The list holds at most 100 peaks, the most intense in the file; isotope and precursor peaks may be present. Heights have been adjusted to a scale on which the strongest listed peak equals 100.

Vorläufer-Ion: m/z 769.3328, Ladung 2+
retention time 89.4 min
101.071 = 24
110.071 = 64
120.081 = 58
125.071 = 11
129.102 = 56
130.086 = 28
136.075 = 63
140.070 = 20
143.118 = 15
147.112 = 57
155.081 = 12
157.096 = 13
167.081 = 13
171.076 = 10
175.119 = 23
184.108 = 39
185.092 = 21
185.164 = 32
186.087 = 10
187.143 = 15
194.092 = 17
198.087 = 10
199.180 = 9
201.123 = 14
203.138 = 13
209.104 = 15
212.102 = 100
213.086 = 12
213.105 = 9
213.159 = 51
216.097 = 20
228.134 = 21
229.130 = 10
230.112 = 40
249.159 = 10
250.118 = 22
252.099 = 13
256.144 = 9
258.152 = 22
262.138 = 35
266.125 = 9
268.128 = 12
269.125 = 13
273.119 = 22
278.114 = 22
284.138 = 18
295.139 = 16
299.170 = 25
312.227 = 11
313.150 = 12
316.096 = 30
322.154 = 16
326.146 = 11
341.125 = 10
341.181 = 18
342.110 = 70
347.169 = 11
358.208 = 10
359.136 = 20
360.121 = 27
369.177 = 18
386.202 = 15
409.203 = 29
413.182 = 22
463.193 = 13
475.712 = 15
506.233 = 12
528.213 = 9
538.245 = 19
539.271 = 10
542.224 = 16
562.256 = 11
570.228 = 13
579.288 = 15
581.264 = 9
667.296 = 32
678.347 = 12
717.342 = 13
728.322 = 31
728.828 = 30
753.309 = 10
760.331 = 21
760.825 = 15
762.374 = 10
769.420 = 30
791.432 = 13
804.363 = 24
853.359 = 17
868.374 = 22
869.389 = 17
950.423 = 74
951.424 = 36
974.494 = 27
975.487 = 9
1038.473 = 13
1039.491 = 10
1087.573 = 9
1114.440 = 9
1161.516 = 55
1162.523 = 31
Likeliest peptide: QTM[Oxidation]PNPWEEFDK, confident, 99%
Mods: oxidation on M3
Formula: C68H96N16O23S
Calculated mass: 1536.6555 Da
Mass error: -2.9 ppm
Share of listed intensity explained: 39%
Cleavages seen: 9 of 11
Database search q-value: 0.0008
Fragment ions: 101.071 a1, 120.081 Imm-F, 129.102 y1-18, 130.086 y1-17, 147.112 y1, 212.102 b2-18, 213.086 b2-17, 213.105 b2-18 13C, 230.112 b2, 262.138 y2, 313.150 b3-64, 359.136 b3-18, 360.121 b3-17, 409.203 y3, 413.182 int PWE, 475.712 y7^2, 538.245 y4, 542.224 int PWEE, 570.228 b5-18, 581.264 y9^2, 667.296 y5, 760.331 parent-18^2, 853.359 y6, 950.423 y7, 951.424 y7 13C, 1161.516 y9, 1162.523 y9 13C

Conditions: The enzyme used for digestion was trypsin. Instrument = Q Exactive; fragmentation = HCD.